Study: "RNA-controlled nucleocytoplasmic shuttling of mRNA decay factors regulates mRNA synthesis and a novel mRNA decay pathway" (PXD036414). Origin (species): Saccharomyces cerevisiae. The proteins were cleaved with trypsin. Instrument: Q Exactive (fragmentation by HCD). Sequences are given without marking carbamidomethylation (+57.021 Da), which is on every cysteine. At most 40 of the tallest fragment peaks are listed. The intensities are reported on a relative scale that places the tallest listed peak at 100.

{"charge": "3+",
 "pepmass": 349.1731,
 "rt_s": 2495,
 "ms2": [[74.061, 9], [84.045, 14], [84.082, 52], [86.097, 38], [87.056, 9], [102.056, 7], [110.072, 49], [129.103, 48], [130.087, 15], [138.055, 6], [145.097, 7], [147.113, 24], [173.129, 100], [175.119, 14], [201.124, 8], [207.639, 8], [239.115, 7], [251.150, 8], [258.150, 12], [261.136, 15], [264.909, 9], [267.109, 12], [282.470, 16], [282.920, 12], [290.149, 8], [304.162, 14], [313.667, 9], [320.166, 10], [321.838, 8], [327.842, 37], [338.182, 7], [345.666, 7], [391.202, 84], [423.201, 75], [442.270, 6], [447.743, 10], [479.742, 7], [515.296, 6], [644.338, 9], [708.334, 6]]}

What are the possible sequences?
SLHEM[+15.9949]KER
Est. probability: 90%
Close rivals: -

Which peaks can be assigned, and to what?
mz,ion
84.05,imm E-H2O
84.08,imm K-NH3
86.10,imm L/I
102.06,imm E
110.07,imm H
173.13,a2
175.12,y1
201.12,b2
239.12,internal-HE-CO
251.15,internal-LH
258.15,y4-CH4SO^2
267.11,internal-HE
282.47,y6^3
290.15,y4^2
304.16,y2
320.17,y7^3
327.84,parent-CH4SO^3
338.18,b3
345.67,y5-H2O^2
391.20,y6-CH4SO^2
423.20,y6^2
447.74,y7-CH4SO^2
479.74,y7^2
515.30,y4-CH4SO
644.34,y5-CH4SO
708.33,y5